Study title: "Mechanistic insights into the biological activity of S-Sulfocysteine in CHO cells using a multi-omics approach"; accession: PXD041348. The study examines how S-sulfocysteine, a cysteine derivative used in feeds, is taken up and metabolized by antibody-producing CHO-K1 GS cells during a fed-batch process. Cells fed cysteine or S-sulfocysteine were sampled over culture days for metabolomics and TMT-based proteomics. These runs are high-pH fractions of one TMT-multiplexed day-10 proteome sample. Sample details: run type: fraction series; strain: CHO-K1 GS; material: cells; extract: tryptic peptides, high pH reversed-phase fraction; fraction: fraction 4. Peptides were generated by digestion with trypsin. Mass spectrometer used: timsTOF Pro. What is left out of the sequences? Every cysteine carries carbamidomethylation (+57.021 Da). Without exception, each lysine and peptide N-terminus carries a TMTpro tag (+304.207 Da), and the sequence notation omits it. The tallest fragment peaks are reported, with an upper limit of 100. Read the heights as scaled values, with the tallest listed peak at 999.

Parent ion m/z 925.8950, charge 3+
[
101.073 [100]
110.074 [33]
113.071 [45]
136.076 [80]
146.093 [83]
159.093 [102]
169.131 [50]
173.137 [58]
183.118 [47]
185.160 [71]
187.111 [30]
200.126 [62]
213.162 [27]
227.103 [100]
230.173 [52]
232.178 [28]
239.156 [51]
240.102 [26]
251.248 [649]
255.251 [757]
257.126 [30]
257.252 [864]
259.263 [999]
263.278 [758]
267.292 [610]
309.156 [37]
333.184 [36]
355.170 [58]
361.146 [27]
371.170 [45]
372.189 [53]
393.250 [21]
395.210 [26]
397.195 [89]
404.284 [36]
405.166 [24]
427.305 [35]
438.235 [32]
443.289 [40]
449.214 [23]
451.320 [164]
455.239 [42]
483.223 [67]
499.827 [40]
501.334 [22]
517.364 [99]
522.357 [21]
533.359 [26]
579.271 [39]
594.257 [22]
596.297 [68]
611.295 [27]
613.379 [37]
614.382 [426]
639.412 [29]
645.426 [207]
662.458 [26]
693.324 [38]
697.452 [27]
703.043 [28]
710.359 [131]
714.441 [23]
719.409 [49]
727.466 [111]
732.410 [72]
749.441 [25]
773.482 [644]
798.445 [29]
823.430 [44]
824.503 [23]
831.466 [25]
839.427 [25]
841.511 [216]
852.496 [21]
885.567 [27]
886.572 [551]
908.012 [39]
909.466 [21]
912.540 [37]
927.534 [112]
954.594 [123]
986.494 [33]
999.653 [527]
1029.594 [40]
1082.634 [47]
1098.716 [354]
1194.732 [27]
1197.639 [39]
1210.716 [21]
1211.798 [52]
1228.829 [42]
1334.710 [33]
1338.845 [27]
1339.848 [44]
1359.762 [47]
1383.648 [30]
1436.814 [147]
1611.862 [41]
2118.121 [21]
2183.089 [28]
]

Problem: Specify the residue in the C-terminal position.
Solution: K, that is, lysine.

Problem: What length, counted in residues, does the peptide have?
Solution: The peptide has 18 residues.

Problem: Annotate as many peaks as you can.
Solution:
451.320 y1
614.382 y2
727.466 y3
841.511 y4
954.594 y5
1082.634 y6
1210.716 y7
1436.814 y9
404.284 b1
517.364 b2
645.426 b3
773.482 b4
886.572 b5
999.653 b6
1098.716 b7
1211.798 b8
1339.848 b9
483.223 int. QPEQ
136.076 imm Y

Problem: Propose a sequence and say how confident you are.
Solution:
1. VLQQLLVLQPEQQLNIYK	confident, 99%

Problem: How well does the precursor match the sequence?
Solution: Referenced to the computed m/z of 925.8925, the error is +2.8 ppm.

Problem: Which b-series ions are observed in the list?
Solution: b1, b2, b3, b4, b5, b6, b7, b8 and b9.

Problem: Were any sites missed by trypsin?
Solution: Count: 0.